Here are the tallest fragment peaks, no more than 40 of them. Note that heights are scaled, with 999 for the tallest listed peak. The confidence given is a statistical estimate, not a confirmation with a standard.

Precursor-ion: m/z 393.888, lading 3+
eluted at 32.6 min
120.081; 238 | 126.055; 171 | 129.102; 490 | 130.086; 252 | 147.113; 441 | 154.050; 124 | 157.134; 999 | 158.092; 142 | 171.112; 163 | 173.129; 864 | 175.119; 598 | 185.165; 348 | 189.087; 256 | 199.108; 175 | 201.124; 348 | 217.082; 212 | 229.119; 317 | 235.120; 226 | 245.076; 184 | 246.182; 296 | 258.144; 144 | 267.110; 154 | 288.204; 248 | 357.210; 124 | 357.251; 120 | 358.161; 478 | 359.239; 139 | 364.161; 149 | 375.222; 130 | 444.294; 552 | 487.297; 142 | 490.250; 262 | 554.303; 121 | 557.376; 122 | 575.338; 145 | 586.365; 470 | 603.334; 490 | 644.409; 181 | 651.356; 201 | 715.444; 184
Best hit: TPEHASLGVLR
Confidence: confident, 99%
PTMs: none
Chemical formula: C51H86N16O16
Calculated mass: 1178.6408 Da
Explained intensity: 23%
Bond coverage: 7 of 10
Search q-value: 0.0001
Measured neutral mass: 1178.642 Da
Ions assigned:
- 158.09: y1-NH3+
- 171.11: a2+
- 175.12: y1+
- 199.11: b2+
- 258.14: internal SLG
- 288.20: y2+
- 364.16: internal PEH
- 444.29: y4+
- 557.38: y5+
- 644.41: y6+
- 715.44: y7+

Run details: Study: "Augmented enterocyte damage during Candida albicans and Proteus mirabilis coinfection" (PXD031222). The study covers Candida albicans and Proteus mirabilis HI4320. Protease for the digest: trypsin. Spectra were acquired on Q Exactive HF.